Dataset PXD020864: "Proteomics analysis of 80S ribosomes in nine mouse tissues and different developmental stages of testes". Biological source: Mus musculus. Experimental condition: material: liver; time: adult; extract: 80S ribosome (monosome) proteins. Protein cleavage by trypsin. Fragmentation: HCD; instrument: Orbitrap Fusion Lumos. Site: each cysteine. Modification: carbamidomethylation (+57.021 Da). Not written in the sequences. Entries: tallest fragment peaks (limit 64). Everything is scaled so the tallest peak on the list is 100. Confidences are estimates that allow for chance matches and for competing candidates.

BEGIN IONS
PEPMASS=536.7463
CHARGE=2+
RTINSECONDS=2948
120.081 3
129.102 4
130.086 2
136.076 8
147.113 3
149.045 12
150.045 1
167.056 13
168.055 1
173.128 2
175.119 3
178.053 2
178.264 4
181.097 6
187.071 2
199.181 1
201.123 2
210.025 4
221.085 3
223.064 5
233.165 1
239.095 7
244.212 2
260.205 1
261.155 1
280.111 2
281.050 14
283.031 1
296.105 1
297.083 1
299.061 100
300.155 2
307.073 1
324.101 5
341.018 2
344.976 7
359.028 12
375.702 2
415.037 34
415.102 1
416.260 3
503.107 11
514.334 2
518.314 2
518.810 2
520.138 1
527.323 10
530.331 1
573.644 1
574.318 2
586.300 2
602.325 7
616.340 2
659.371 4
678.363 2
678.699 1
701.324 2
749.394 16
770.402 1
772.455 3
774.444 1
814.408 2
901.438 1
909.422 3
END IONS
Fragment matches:
120.081  Imm-F
136.076  Imm-Y
175.119  y1
296.105  a2
324.101  b2
416.260  y4
602.325  y6
749.394  y7
909.422  y8
Top hit: YCFGEGLAR, probability 0.90
Chemical formula: C47H69N13O14S | Backbone bonds with an ion: 5 of 8 | Neutral mass: 1071.478 Da | Residues the ladder does not order: G4-E5, G6-A8